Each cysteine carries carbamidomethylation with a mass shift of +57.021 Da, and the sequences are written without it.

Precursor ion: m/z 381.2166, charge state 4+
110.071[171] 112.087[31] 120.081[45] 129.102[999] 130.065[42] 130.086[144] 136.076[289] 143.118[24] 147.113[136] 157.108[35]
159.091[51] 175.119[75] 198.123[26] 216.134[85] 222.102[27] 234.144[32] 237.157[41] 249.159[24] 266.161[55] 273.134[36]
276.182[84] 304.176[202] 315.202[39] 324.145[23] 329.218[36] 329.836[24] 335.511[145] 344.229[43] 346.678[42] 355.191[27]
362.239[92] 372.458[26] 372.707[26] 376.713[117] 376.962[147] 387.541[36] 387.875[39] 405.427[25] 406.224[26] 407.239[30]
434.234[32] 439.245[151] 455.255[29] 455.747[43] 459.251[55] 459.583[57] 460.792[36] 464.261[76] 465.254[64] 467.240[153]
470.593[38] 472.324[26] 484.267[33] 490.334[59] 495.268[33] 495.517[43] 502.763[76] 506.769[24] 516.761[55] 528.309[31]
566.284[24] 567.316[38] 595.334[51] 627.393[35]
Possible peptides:
- RFYKNWHKSKK [firm]
Mods: none; Calculated monoisotopic mass: 1520.8365 Da; Source protein: Large ribosomal subunit protein uL3 (RPL3, P39023); Protein positions: 117-127; Precursor neutral mass: 1520.837 Da; Stretches of unproven order: R1-F2, S9-K10
Annotation: 129.102 y1-H2O+, 136.076 imm(Y), 304.176 b2+, 110.071 imm(H), 467.240 b3+, 439.245 a3+, 376.962 precursor-NH3++++, 130.086 y1-NH3+, 147.113 y1+, 376.713 precursor-H2O++++, 362.239 y3+, 216.134 internal-KS, 276.182 a2+, 464.261 y7++, 490.334 y4+, 459.583 b10+++ M+1, 516.761 b7++, 266.161 internal-HK, 459.251 b10+++, 159.091 imm(W), 595.334 b4+, 120.081 imm(F), 344.229 y3-H2O+, 455.747 y7-NH3++, 346.678 b5-NH3++, 237.157 y4-NH3++, 387.875 b8+++ M+1, 387.541 b8+++, 627.393 y5+, 112.087 imm(R-NH3), 528.309 y8++, 407.239 y6++, 455.255 y7-H2O++, 355.191 b5++, 198.123 internal-KS-H2O, 472.324 y4-H2O+, 566.284 internal-KNWH, 324.145 internal-WH

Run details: Taxonomy: Homo sapiens. Peptides were produced with trypsin as the protease. Fragmentation method: HCD.